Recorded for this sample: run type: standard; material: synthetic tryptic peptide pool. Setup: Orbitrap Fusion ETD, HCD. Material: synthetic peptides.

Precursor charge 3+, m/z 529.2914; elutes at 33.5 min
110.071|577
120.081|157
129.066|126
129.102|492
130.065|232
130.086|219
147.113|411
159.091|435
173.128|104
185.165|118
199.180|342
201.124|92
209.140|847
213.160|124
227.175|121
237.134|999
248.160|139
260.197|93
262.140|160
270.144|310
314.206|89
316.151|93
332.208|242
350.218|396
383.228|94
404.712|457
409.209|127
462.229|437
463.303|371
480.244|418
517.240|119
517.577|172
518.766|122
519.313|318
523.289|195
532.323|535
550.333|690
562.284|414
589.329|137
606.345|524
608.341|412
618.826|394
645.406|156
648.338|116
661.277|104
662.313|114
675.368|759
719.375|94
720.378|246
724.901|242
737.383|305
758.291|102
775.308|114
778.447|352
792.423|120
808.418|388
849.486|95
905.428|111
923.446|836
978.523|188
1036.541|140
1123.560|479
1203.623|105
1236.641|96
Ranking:
* HVIISIDAEKAFDK, probability 99%
Modifications: none | Chemical formula: C72H116N18O22 | Intensity explained: 79% | Bonds covered: 13 of 13 | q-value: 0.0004 | Measured neutral mass: 1584.852 Da | Cleavage: one end was not made by the enzyme
Fragment assignments:
110.071|577 immonium H
120.081|157 immonium F
129.066|126 n/a
129.102|492 y1-H2O
130.065|232 n/a
130.086|219 y1-NH3
147.113|411 y1
159.091|435 n/a
173.128|104 int IS-CO
185.165|118 int VI-CO
199.180|342 int II-CO
201.124|92 int IS
209.140|847 a2
213.160|124 int VI
227.175|121 int II
237.134|999 b2
248.160|139 n/a
260.197|93 n/a
262.140|160 y2
270.144|310 n/a
314.206|89 int IIS
316.151|93 int SID
332.208|242 n/a
350.218|396 b3
383.228|94 n/a
404.712|457 y7^2
409.209|127 y3
462.229|437 y8^2
463.303|371 b4
480.244|418 y4
517.240|119 n/a
517.577|172 n/a
518.766|122 y9^2
519.313|318 n/a
523.289|195 p-H2O^3
532.323|535 b5-H2O
550.333|690 b5
562.284|414 y10^2
589.329|137 b11^2
606.345|524 n/a
608.341|412 y5
618.826|394 y11^2
645.406|156 b6-H2O
648.338|116 n/a
661.277|104 n/a
662.313|114 n/a
675.368|759 y12^2
719.375|94 y6-H2O
720.378|246 b13^2
724.901|242 y13^2
737.383|305 y6
758.291|102 n/a
775.308|114 n/a
778.447|352 b7
792.423|120 n/a
808.418|388 y7
849.486|95 b8
905.428|111 y8-H2O
923.446|836 y8
978.523|188 b9
1036.541|140 n/a
1123.560|479 y10
1203.623|105 n/a
1236.641|96 y11